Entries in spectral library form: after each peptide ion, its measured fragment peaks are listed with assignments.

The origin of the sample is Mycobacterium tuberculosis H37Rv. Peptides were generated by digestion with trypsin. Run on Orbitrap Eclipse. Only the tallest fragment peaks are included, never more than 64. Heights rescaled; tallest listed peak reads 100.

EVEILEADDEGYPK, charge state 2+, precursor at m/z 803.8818
120.08	4
129.07	3
129.10	10 "y1-H2O"
130.09	4 "y1-NH3"
133.06	3
136.08	6 "immonium Y"
147.11	6 "y1"
175.12	15
181.66	7
183.11	24
185.09	3
197.13	6
199.18	3
201.12	30 "a2"
210.03	5
211.11	13 "b2-H2O"
212.10	4
213.09	5
215.14	10
226.12	3
226.16	6 "y2-H2O"
229.12	14 "b2"
230.11	6
243.13	11
244.17	33 "y2"
248.16	4
258.11	4
286.16	6
302.10	6 "internal ADD"
330.19	100
340.15	12 "b3-H2O"
341.15	3
342.13	6
358.16	20 "b3"
407.23	4 "y3"
412.22	3
413.13	3
417.13	5 "internal DDEG"
457.26	11
464.25	9 "y4"
471.25	4 "b4"
476.27	4
481.27	3
489.20	3
517.27	6
518.27	3
535.29	3
589.36	3
593.29	4 "y5"
617.21	3
679.33	3
708.32	4 "y6"
774.44	5
786.44	4
823.36	4
845.47	6
888.37	3
894.38	8 "y8"
992.53	5
1023.43	11 "y9"
1063.53	4
1064.53	4
1136.52	11 "y10"
1278.65	3
Estimated confidence: high

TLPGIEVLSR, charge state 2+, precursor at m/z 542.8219
110.07	2
120.08	5
127.09	7 "internal PG-CO"
129.10	8
136.08	4
143.12	6 "internal GI-CO"
155.08	21 "internal PG"
157.13	2
158.09	2 "y1-NH3"
171.11	3 "internal GI"
175.12	13 "y1"
181.66	4
183.15	3 "internal LP-CO"
185.13	1
185.16	2
187.14	60 "a2"
197.13	2 "b2-H2O"
201.12	2 "internal LS"
211.14	1 "internal LP"
215.14	9 "b2"
229.12	2 "internal EV"
240.17	3
243.13	2 "internal IE"
245.12	2 "y2-NH3"
256.13	2
262.15	4 "y2"
268.17	12 "internal LPG"
285.19	2
299.17	4
330.19	4
351.20	3 "b4-H2O"
369.21	3 "b4"
375.24	11 "y3"
397.21	10 "internal PGIE"
426.75	3 "y8-H2O²⁺"
435.76	100 "y8²⁺"
468.28	2
474.30	22 "y4"
482.31	2
496.28	5 "internal PGIEV"
498.34	5
499.34	7
502.30	4
585.34	3 "y5-H2O"
601.37	4
603.35	41 "y5"
668.45	3
669.45	7
670.45	8
672.40	7
716.43	20 "y6"
755.44	2 "y7-H2O"
757.40	1
773.45	68 "y7"
785.49	4
797.49	3
798.49	10
799.49	21
853.49	2
870.50	86 "y8"
870.70	2
913.54	4
952.56	1
953.56	4
Estimated confidence: high

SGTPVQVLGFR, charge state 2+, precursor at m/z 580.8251
110.07	9
120.08	12 "immonium F"
129.10	12
136.08	9
143.12	9
145.06	6 "b2"
147.11	11
158.09	8 "y1-NH3"
169.13	43
171.08	9
171.11	27
173.09	8
175.12	37 "y1"
181.66	13
183.15	12
185.17	13
189.09	28
197.13	21
199.11	6
200.10	19
215.14	17
217.08	49
228.13	11
242.15	8
243.13	22
246.11	9 "b3"
274.12	6
280.17	17
288.20	7
312.16	8
314.17	9
325.19	21 "internal PVQ"
330.16	9
351.21	7
379.21	21 "y3"
389.25	7
396.29	6
412.29	16
413.29	36
414.30	12
458.28	25 "y8²⁺"
460.29	15
492.29	32 "y4"
499.79	15 "y9-H2O²⁺"
530.23	7
531.33	38
591.36	38 "y5"
605.35	7
630.40	32
701.43	56
702.42	28
719.42	100 "y6"
812.47	9
818.49	40 "y7"
825.42	7
829.46	6
830.47	38
847.50	8
848.45	10
915.54	89 "y8"
932.52	10
943.56	20
961.55	6
1010.51	8
Estimated confidence: high

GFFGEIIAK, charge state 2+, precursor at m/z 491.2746
110.07	5
120.08	100 "immonium F"
129.10	13 "y1-H2O"
130.09	4 "y1-NH3"
136.08	3
147.11	9 "y1"
175.12	10
177.10	81 "a2"
181.66	5
187.14	3
195.09	2
199.18	3
200.14	3 "y2-H2O"
205.10	13 "b2"
215.13	4
218.15	16 "y2"
243.14	3 "internal EI"
244.04	7
267.15	3
272.17	3
300.16	13 "internal GEI"
307.14	2
319.20	2
330.19	2
331.23	16 "y3"
334.14	21 "internal FGE"
371.19	4
372.10	3
389.23	4 "y7²⁺"
401.22	3
402.21	2
413.24	7 "internal GEII"
419.23	9
436.23	3
444.32	9 "y4"
447.23	17 "internal FGEI"
453.25	2
473.24	3
478.27	6
482.26	2 "prec-H2O²⁺"
484.28	4
486.26	3
514.78	3
515.29	3
518.26	4
523.78	3
532.31	4
547.32	3
551.26	3
560.31	4
573.36	7 "y5"
621.37	3
630.38	51 "y6"
630.84	3
679.37	5
702.33	2
703.40	2
732.38	2
750.40	3
751.41	3
777.45	52 "y7"
794.39	3
851.46	4
881.42	5
Estimated confidence: high

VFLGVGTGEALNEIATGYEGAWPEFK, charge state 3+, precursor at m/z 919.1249
120.08	20 "immonium F"
129.10	13 "y1-H2O"
136.08	14 "immonium Y"
147.11	11 "y1"
159.09	15 "immonium W"
175.12	12
181.65	10
181.67	13
197.13	8
201.12	8
213.09	9
215.14	7
219.15	22 "a2"
227.10	8 "internal PE"
228.13	14 "internal LN"
244.09	11 "internal NE"
247.14	17 "b2"
294.18	24 "y2"
299.17	9 "internal ALN"
326.17	9
330.19	100
337.15	31
403.23	7
417.25	16 "b4"
427.25	8
457.26	26
469.21	8
488.32	9
507.26	9
511.25	8
520.28	100 "y4"
557.33	7
581.28	8
644.31	7
659.37	15
679.32	9
688.32	8
706.36	21 "y5"
772.36	11
834.41	30 "y7"
865.39	8
869.43	17
870.43	10
910.96	9
931.48	12
963.45	17
986.48	10
1025.53	11
1026.52	9
1041.52	9
1057.49	8
1092.01	20 "y20²⁺"
1124.55	9
1126.55	11
1158.60	11
1183.54	18 "y10"
1211.57	16
1226.69	13
1267.59	8
1284.58	20 "y11"
1287.66	22 "b13"
1311.64	13
1355.63	23 "y12"
1356.61	20
Estimated confidence: high